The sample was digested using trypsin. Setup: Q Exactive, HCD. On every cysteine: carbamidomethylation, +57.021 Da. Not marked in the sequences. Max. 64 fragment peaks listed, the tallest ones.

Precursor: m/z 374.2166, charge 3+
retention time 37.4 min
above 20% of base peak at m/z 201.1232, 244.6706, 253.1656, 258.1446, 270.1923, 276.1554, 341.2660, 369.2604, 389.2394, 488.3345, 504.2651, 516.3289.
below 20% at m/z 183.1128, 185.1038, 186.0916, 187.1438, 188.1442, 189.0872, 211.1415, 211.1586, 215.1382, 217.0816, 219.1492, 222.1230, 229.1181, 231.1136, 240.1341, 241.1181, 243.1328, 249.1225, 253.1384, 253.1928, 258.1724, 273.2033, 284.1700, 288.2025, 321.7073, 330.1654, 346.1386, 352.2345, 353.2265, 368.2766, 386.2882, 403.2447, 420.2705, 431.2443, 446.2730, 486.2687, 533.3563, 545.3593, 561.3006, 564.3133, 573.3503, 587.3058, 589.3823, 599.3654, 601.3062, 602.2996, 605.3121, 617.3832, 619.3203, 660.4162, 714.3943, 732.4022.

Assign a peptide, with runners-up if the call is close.
  IRVFTDIEK	confident, 99%

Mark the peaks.
189.09 [internal TD-CO]; 201.12 [internal DI-CO]; 215.14 [internal IE-CO]; 217.08 [internal TD]; 229.12 [internal DI]; 231.11 [internal FT-H2O]; 243.13 [internal IE]; 249.12 [internal FT]; 253.17 [b2-NH3]; 258.14 [y2-H2O]; 270.19 [b2]; 276.16 [y2]; 330.17 [internal TDI]; 341.27 [a3]; 352.23 [b3-NH3]; 369.26 [b3]; 389.24 [y3]; 403.24 [internal RVF]; 488.33 [a4]; 504.27 [y4]; 516.33 [b4]; 587.31 [y5-H2O]; 599.37 [b5-H2O]; 605.31 [y5]; 714.39 [b6-H2O]; 732.40 [b6]